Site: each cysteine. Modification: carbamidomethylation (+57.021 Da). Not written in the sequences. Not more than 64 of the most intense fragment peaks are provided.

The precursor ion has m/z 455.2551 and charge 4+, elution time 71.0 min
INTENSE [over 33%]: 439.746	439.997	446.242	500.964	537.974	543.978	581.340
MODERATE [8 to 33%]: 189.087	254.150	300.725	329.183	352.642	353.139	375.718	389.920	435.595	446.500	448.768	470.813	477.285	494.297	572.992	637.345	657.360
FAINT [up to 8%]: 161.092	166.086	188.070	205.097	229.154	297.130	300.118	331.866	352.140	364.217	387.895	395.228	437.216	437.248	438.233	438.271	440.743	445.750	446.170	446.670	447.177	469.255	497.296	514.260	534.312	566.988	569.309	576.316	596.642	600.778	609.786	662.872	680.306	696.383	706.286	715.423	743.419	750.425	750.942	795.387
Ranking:
#1 TSEAFDNIPKDVLKKL, 0.90
PTMs: none
Elemental formula: C82H136N20O26
Calculated monoisotopic mass: 1816.9935 Da
Intensity explained: 22%
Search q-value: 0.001
Labelled peaks: y5 2+ 300.725, y8 2+ 470.813, y10 3+ 389.920, y12 2+ 715.423, y12 3+ 477.285, y13 2+ 750.942, y13 3+ 500.964, y14 3+ 543.978, y15 3+ 572.992, b2 189.087, b11 2+ 609.786, b3-H2O 300.118, b11-H2O 2+ 600.778, a2 161.092

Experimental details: Material from Chlamydomonas reinhardtii was analysed. Sample conditions: run type: fraction series; strain: UTEX 90; material: whole-cell native extract; treatment: DSSO crosslinking (0.5 mM, 1 hour); extract: size exclusion chromatography fraction of native extract; fraction: SEC fraction 19. For digestion, chymotrypsin was used. Spectra from Orbitrap Fusion Lumos, fragmentation method CID.